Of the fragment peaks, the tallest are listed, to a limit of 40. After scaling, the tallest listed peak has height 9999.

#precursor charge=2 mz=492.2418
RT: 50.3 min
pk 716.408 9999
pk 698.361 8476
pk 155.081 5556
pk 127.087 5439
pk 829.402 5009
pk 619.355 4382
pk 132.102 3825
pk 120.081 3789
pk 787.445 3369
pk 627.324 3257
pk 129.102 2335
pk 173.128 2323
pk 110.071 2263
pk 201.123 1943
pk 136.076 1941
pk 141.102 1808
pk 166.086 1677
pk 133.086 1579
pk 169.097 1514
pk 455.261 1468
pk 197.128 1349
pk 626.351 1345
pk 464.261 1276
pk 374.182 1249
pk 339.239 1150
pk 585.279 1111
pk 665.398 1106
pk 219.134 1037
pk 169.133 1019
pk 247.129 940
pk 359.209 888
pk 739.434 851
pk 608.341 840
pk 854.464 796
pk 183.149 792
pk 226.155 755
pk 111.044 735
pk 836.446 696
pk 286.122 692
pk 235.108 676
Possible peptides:
1) GPMAYARAF (high, 99%)
Modifications: none | Elemental formula: C45H66N12O11S | Theoretical neutral mass: 982.4695 Da | Bond coverage: 6 of 8 | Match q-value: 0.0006 | Order taken from the database: G1-P2, A6-R7
Ion assignments:
y1 166.09
y4 464.26
y5 627.32
y6 698.36
y7 829.40
b2 155.08
b3 286.12
b7 2+ 374.18
a2 127.09
int. AY 235.11
imm. F 120.08
imm. Y 136.08

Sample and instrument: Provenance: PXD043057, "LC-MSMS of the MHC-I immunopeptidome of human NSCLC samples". This sample is of Homo sapiens origin. Sample conditions: material: lung tumor tissue; clinical group: non-small cell lung carcinoma; extract: MHC class I immunoprecipitation (W6/32), eluted peptides. Digestion: none; peptides measured without protease treatment. The mass spectrometer was orbitrap.